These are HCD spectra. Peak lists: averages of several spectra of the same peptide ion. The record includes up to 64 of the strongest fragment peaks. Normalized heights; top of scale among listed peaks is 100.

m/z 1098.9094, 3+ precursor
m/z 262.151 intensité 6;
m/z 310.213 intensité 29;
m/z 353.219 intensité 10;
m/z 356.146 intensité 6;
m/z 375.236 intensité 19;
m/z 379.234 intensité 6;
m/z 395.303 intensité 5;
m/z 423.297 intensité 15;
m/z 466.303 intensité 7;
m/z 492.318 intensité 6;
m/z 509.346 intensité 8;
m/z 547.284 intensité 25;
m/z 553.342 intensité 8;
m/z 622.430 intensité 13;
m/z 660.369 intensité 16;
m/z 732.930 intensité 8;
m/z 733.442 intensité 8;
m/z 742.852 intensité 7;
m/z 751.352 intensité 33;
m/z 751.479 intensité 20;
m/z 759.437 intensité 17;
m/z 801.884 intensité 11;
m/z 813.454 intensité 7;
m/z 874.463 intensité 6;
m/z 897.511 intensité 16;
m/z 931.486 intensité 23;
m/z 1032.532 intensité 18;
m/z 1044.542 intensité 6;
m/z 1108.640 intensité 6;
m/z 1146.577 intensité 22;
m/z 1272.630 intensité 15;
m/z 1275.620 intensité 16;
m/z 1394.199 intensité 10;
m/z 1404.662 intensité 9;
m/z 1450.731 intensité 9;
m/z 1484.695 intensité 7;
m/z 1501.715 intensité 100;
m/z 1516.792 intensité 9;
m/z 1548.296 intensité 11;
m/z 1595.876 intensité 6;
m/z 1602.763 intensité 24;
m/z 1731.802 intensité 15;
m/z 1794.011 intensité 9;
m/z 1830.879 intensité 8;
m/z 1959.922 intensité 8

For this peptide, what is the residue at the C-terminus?
The residue is arginine (R).

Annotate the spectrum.
262.151 y2, 375.236 y3, 547.284 y5, 660.369 y6, 759.437 y7, 874.463 y8, 931.486 y9, 1032.532 y10, 1146.577 y11, 1275.620 y12, 1404.662 y13, 1501.715 y14, 1602.763 y15, 801.884 y15 2+, 1731.802 y16, 1830.879 y17, 1959.922 y18, 1272.630 y23 2+, 1548.296 y28 2+, 509.346 b5, 622.430 b6, 751.479 b7, 1108.640 b10, 732.930 b13 2+, 1794.011 b16, 897.511 b16 2+, 1484.695 y14-NH3, 742.852 y14-NH3 2+, 379.234 b4-NH3, 492.318 b5-NH3, 310.213 int PVL, 356.146 int PEE, 423.297 int PVLL, 733.442 b13 2+ 13C

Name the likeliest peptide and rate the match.
#1 AKPVLLEPIM(ox)KVEVETPEENTGDVIGDLSR 0.99